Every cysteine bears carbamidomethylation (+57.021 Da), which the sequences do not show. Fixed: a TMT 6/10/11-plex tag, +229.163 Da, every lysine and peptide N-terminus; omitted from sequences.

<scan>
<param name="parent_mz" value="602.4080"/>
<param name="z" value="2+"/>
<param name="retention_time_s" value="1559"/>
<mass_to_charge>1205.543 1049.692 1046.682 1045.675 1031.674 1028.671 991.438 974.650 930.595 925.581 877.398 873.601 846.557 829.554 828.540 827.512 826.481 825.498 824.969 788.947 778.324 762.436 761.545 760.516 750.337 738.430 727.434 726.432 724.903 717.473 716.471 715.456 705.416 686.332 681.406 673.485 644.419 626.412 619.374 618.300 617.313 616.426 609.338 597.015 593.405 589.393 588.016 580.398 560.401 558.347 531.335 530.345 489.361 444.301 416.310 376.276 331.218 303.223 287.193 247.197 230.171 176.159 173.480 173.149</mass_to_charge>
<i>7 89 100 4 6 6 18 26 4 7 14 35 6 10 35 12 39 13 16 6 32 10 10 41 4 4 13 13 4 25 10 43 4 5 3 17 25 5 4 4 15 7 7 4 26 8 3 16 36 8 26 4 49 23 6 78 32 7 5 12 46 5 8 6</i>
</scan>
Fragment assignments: y1 +K (376.276), y2 +I (489.361), y3 +A (560.401), y4 +L (673.485), y5 +S (760.516), y6 +L (873.601), b1 +T (331.218), b2 +L (444.301), b3 +S (531.335), b4 +L (644.419), b5 +A (715.456), b6 +I (828.540), b4-H2O (626.412), a1 (303.223), a2 (416.310), a4 (616.426), prec-H2O²⁺ (593.405), cleaved tag (230.171)
Candidates, best first:
1. TLSLAIK 99%
Monoisotopic mass: 1202.8004 Da; Organism: Chlamydomonas reinhardtii; Measured neutral mass: 1202.801 Da

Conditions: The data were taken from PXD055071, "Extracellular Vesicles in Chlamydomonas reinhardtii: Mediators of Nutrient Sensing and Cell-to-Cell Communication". Sample origin: Chlamydomonas reinhardtii. Conditions of this sample: material: extracellular vesicles from culture medium. Proteins were subjected to digestion with trypsin. Data were collected with HCD fragmentation on Orbitrap Fusion.